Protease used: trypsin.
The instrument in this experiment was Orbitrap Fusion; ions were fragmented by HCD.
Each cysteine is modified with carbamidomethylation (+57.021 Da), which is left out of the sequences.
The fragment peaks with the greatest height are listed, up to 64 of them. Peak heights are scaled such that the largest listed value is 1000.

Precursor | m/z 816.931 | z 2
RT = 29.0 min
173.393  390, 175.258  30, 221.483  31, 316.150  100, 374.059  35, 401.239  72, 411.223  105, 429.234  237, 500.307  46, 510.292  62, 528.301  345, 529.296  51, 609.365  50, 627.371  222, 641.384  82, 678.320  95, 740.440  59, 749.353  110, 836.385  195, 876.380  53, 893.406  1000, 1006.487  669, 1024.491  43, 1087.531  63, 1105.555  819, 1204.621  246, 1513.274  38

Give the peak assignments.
{"678.320": "y6", "749.353": "y7", "836.385": "y8", "893.406": "y9", "1006.487": "y10", "1105.555": "y11", "1204.621": "y12", "316.150": "b3", "429.234": "b4", "528.301": "b5", "627.371": "b6", "876.380": "y9-NH3", "411.223": "b4-H2O", "510.292": "b5-H2O", "609.365": "b6-H2O", "401.239": "a4", "500.307": "a5"}

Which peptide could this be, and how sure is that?
VDTLVVIGSANSSNTR - 0.99

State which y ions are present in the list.
y6, y7, y8, y9, y10, y11 and y12.

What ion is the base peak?
m/z 893.406 = y9; the last 9 residues (GSANSSNTR), charge 1+.